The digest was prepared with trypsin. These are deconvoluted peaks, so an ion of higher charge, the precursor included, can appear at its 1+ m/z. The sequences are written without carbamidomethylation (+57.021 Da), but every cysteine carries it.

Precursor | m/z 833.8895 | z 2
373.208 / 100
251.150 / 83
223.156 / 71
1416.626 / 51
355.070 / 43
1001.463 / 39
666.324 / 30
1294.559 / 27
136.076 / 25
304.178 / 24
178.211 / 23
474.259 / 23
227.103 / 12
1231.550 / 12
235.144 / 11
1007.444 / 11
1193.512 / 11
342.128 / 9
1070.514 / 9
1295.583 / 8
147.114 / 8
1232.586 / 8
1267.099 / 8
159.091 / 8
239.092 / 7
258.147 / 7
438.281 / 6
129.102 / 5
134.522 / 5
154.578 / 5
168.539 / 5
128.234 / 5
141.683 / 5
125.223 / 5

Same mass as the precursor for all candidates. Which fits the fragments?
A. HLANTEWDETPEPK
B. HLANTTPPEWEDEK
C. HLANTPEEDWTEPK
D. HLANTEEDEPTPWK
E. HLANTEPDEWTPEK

E, namely HLANTEPDEWTPEK.

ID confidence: very strong, 99%
Peak identities: 147.11 [y1+ +K]; 373.21 [y3+ +PE]; 474.26 [y4+ +T]; 1001.46 [y8+]; 1231.55 [y10+ +TE]; 1416.63 [y12+ +AN]; 251.15 [b2+ +HL]; 666.32 [b6+]; 1007.44 [b9+ +PDE]; 1193.51 [b10+ +W]; 1294.56 [b11+ +T]; 129.10 [y1-H2O+]; 258.15 [y2-H2O+]; 304.18 [b3-H2O+]; 223.16 [a2+]; 227.10 [internal EP]; 342.13 [internal EPD]; 159.09 [immonium W]